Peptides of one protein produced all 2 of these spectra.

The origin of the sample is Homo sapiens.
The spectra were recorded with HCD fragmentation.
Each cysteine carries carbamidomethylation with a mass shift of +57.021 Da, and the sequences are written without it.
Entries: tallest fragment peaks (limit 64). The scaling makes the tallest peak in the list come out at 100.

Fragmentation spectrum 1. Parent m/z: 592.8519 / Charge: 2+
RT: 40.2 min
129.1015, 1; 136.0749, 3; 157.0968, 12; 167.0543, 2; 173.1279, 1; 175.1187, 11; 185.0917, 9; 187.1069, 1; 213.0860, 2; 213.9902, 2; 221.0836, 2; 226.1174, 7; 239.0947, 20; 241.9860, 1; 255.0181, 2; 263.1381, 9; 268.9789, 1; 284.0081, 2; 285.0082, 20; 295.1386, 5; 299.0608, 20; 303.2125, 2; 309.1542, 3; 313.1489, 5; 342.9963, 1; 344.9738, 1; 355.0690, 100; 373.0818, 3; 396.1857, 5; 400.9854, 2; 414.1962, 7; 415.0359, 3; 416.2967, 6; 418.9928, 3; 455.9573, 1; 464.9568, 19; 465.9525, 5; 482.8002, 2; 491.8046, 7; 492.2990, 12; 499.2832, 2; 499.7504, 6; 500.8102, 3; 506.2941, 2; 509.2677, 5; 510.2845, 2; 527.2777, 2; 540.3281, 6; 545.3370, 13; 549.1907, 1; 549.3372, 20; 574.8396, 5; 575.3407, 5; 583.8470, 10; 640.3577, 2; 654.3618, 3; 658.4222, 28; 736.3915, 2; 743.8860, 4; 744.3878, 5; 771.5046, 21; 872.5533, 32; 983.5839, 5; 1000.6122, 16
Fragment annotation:
175.1187 → y1
303.2125 → y2
416.2967 → y3
545.3370 → y4
658.4222 → y5
771.5046 → y6
872.5533 → y7
1000.6122 → y8
500.8102 → y8^2
549.3372 → y9^2
185.0917 → b2
313.1489 → b3
414.1962 → b4
527.2777 → b5
640.3577 → b6
983.5839 → y8-NH3
491.8046 → y8-H2O^2
492.2990 → y8-NH3^2
540.3281 → y9-H2O^2
295.1386 → b3-H2O
396.1857 → b4-H2O
509.2677 → b5-H2O
157.0968 → a2
499.2832 → a5
583.8470 → prec-H2O^2
226.1174 → internal PQ
Assignment: SPQTLLELKR
Reliability: secure

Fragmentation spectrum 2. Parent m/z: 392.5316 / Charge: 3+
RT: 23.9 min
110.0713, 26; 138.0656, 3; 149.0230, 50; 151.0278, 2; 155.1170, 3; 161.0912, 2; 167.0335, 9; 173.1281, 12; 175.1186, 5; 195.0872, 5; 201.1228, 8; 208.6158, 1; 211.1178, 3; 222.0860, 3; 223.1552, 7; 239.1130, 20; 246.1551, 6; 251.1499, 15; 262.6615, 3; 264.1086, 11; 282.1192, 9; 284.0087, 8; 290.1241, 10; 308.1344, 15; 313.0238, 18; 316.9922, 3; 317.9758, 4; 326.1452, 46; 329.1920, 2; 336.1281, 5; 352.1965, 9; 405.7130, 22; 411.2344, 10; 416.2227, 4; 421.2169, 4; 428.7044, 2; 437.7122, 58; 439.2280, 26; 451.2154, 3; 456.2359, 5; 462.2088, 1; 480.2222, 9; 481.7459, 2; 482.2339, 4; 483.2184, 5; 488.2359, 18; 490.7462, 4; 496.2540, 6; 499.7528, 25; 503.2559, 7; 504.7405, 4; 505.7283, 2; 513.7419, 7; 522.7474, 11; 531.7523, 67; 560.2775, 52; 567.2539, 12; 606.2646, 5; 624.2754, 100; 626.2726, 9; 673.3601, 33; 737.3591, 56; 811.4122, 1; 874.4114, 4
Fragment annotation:
175.1186 → y1
246.1551 → y2
480.2222 → y4
567.2539 → y5
624.2754 → y6
737.3591 → y7
874.4114 → y8
437.7122 → y8^2
488.2359 → y9^2
531.7523 → y10^2
201.1228 → b2
439.2280 → b4
329.1920 → y3-CH4SO
416.2227 → y4-CH4SO
462.2088 → y4-H2O
503.2559 → y5-CH4SO
560.2775 → y6-CH4SO
606.2646 → y6-H2O
673.3601 → y7-CH4SO
405.7130 → y8-CH4SO^2
428.7044 → y8-H2O^2
456.2359 → y9-CH4SO^2
499.7528 → y10-CH4SO^2
522.7474 → y10-H2O^2
421.2169 → b4-H2O
173.1281 → a2
411.2344 → a4
211.1178 → internal TH-CO
223.1552 → internal HL-CO
239.1130 → internal TH
251.1499 → internal HL
308.1344 → internal STH-H2O
326.1452 → internal STH
352.1965 → internal THL
110.0713 → H immonium
Assignment: LSTHLGSSM[Oxidation]AR
Reliability: secure

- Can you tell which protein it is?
  Protein phosphatase 1 regulatory inhibitor subunit 16B (PPP1R16B, Q96T49).

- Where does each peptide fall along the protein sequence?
  SPQTLLELKR (476-485), LSTHLGSSMAR (498-508).

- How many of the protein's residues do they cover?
  The peptides include 21 of the 567 residues of the protein (4%).